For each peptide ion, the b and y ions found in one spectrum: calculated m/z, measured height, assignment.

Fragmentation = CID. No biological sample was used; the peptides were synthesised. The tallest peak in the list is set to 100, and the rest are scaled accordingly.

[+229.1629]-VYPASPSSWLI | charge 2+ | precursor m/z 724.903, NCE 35
```
245.186, 5.6 <y_2>
329.239, 5.6 <b_1>
431.265, 3.7 <y_3>
492.302, 18.5 <b_2>
518.297, 3.7 <y_4>
589.355, 7.4 <b_3>
605.329, 92.6 <y_5>
660.392, 100.0 <b_4>
702.382, 51.9 <y_6>
747.424, 27.8 <b_5>
789.414, 5.6 <y_7>
931.509, 3.7 <b_7>
957.504, 13.0 <y_9>
1018.541, 7.4 <b_8>
1120.567, 5.6 <y_10>
1204.620, 22.2 <b_9>
```

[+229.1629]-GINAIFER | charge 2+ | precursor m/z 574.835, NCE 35
```
175.119, 20.0 <y_1>
287.192, 19.0 <b_1>
304.162, 3.0 <y_2>
400.276, 12.0 <b_2>
451.230, 7.0 <y_3>
514.319, 23.0 <b_3>
564.314, 5.0 <y_4>
585.356, 72.0 <b_4>
635.351, 10.0 <y_5>
698.440, 100.0 <b_5>
749.394, 20.0 <y_6>
845.508, 41.0 <b_6>
862.478, 9.0 <y_7>
974.551, 68.0 <b_7>
```

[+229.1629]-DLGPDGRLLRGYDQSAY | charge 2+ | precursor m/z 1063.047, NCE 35
```
345.197, 5.0 <b_1>
458.281, 3.0 <b_2>
515.303, 3.0 <b_3>
612.355, 1.0 <b_4>
661.891, 2.0 <b_10 2+>
690.401, 1.0 <b_11 2+>
699.860, 9.0 <y_12 2+>
727.382, 39.0 <b_5>
771.933, 4.0 <b_12 2+>
784.404, 2.0 <b_6>
829.447, 61.0 <b_13 2+>
834.410, 2.0 <y_15 2+>
890.952, 100.0 <y_16 2+>
893.476, 2.0 <b_14 2+>
936.992, 1.0 <b_15 2+>
940.505, 2.0 <b_7>
959.422, 1.0 <y_8>
972.510, 4.0 <b_16 2+>
1185.590, 2.0 <y_10>
1398.712, 27.0 <y_12>
1780.898, 1.0 <y_16>
```

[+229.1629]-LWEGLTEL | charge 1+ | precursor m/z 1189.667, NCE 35
```
343.254, 4.0 <b_1>
529.334, 17.0 <b_2>
658.376, 39.0 <b_3>
715.398, 34.0 <b_4>
828.482, 52.0 <b_5>
847.420, 4.0 <y_7>
929.529, 41.0 <b_6>
1058.572, 100.0 <b_7>
```

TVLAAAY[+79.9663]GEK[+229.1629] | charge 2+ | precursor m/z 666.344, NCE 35
```
201.123, 6.0 <b_2>
314.207, 17.0 <b_3>
376.276, 60.0 <y_1>
385.245, 15.0 <b_4>
438.707, 38.0 <y_5 2+>
456.282, 20.0 <b_5>
474.225, 16.0 <y_6 2+>
505.318, 19.0 <y_2>
509.744, 59.0 <y_7 2+>
527.319, 17.0 <b_6>
562.340, 93.0 <y_3>
566.286, 87.0 <y_8 2+>
615.820, 4.0 <y_9 2+>
770.348, 52.0 <b_7>
805.369, 75.0 <y_4>
827.370, 12.0 <b_8>
876.407, 100.0 <y_5>
947.444, 90.0 <y_6>
956.412, 38.0 <b_9>
1018.481, 26.0 <y_7>
1131.565, 6.0 <y_8>
```

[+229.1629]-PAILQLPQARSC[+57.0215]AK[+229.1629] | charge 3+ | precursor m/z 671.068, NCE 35
```
376.276, 26.7 <y_1>
398.260, 44.4 <b_2>
425.742, 4.4 <y_5 2+>
447.313, 13.3 <y_2>
461.261, 4.4 <y_6 2+>
511.344, 64.5 <b_3>
525.290, 4.4 <y_7 2+>
573.816, 71.1 <y_8 2+>
607.344, 20.0 <y_3>
624.428, 37.8 <b_4>
630.358, 40.0 <y_9 2+>
659.414, 42.2 <b_10 2+>
694.376, 100.0 <y_4>
702.930, 6.7 <b_11 2+>
750.930, 93.3 <y_11 2+>
752.487, 64.5 <b_5>
782.945, 11.1 <b_12 2+>
807.472, 71.1 <y_12 2+>
818.464, 8.9 <b_13 2+>
842.990, 53.3 <y_13 2+>
850.477, 6.7 <y_5>
865.571, 68.9 <b_6>
921.514, 4.4 <y_6>
1090.682, 4.4 <b_8>
1146.625, 26.7 <y_8>
1161.719, 2.2 <b_9>
1259.709, 6.7 <y_9>
1387.768, 4.4 <y_10>
1500.852, 2.2 <y_11>
```

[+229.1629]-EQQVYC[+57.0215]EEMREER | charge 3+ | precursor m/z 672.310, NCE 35
```
304.162, 31.0 <y_2>
359.213, 5.0 <b_1>
360.677, 13.0 <y_5 2+>
425.198, 5.0 <y_6 2+>
433.204, 3.0 <y_3>
487.271, 5.0 <b_2>
489.719, 2.0 <y_7 2+>
569.734, 1.0 <y_8 2+>
615.330, 19.0 <b_3>
651.266, 7.0 <y_9 2+>
700.800, 2.0 <y_10 2+>
714.398, 19.0 <b_4>
720.346, 1.0 <y_5>
764.830, 2.0 <y_11 2+>
791.863, 17.0 <b_10 2+>
828.859, 9.0 <y_12 2+>
849.388, 1.0 <y_6>
856.385, 100.0 <b_11 2+>
877.462, 9.0 <b_5>
920.906, 47.0 <b_12 2+>
1037.492, 2.0 <b_6>
1138.462, 1.0 <y_8>
1166.535, 4.0 <b_7>
1295.578, 6.0 <b_8>
```

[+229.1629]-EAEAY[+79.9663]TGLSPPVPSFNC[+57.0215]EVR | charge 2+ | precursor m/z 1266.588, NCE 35
```
359.213, 1.0 <b_1>
430.250, 2.0 <b_2>
559.292, 8.0 <b_3>
563.261, 2.0 <y_4>
630.330, 6.0 <b_4>
677.304, 3.0 <y_5>
824.372, 5.0 <y_6>
873.359, 8.0 <b_5>
911.404, 2.0 <y_7>
951.926, 1.0 <y_16 2+>
974.407, 5.0 <b_6>
987.445, 2.0 <y_17 2+>
1008.457, 75.0 <y_8>
1031.428, 8.0 <b_7>
1087.485, 2.0 <y_19 2+>
1107.525, 4.0 <y_9>
1144.512, 24.0 <b_8>
1204.578, 12.0 <y_10>
1231.545, 20.0 <b_9>
1301.631, 100.0 <y_11>
1328.597, 3.0 <b_10>
1388.663, 24.0 <y_12>
1425.650, 1.0 <b_11>
1501.747, 2.0 <y_13>
1524.719, 29.0 <b_12>
1558.768, 7.0 <y_14>
1659.816, 7.0 <y_15>
1902.846, 2.0 <y_16>
1973.883, 3.0 <y_17>
```